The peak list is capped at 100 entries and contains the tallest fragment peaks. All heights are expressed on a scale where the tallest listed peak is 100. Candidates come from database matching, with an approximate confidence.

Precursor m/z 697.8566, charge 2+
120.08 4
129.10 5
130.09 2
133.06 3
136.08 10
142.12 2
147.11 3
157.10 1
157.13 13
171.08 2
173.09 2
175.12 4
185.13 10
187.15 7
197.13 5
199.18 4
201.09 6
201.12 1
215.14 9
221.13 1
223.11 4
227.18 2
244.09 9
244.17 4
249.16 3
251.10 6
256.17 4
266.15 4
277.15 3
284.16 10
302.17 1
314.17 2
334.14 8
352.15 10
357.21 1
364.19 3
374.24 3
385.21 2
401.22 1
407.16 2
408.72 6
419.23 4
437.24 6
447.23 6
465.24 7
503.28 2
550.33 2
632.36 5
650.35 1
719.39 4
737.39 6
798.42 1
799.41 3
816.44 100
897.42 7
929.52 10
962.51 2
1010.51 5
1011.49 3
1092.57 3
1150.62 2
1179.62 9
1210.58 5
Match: AIAELC[Carbamidomethyl]SFENLK
Est. probability: 0.99
Close rivals: none
Modifications: carbamidomethylation on C6 | Elemental formula: C61H99N15O20S | Monoisotopic mass: 1393.6912 Da | Bond coverage: 9 of 11 | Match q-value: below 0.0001
Labelled peaks:
147.11	y1
374.24	y3
503.28	y4
650.35	y5
737.39	y6
897.42	y7
1010.51	y8
1210.58	y10
185.13	b2
256.17	b3
385.21	b4
129.10	y1-H2O
130.09	y1-NH3
357.21	y3-NH3
157.13	a2
120.08	Imm-F

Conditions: Sample species: Arabidopsis thaliana. Sample details: strain: Col-0; genotype: wild type; material: seedlings (cotyledons); treatment: none (no lincomycin); time: 6 days after sowing; extract: soluble protein fraction. The protease used was trypsin. Acquisition was done on Q Exactive.